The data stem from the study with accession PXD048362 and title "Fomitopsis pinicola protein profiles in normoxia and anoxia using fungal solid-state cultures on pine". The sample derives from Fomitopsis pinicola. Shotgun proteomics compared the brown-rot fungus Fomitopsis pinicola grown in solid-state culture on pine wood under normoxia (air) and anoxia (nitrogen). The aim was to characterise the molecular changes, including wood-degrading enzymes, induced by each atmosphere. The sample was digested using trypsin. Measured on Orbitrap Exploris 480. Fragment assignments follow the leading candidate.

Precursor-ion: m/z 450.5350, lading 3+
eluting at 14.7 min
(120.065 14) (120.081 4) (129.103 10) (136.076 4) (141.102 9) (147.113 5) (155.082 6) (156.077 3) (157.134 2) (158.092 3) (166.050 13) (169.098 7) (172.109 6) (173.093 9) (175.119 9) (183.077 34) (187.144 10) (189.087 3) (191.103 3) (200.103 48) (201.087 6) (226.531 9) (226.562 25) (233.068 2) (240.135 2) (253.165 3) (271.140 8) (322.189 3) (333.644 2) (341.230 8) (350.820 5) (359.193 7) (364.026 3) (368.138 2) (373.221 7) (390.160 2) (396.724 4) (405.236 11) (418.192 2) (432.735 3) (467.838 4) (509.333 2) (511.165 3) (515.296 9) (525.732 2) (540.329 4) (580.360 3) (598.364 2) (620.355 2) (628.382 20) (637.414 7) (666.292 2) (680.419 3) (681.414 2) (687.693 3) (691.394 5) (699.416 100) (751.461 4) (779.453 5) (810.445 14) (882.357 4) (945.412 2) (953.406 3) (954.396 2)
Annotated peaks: 156.077 = y1 +H, 333.644 = y6++, 882.357 = y8 +SE, 953.406 = y9 +A, 525.732 = y10++ +P, 350.820 = y10+++, 201.087 = b2 +EA, 183.077 = b2-H2O, 173.093 = a2
ID: EAVPASEAGMHNH, 80%
Neutral mass: 1348.583 Da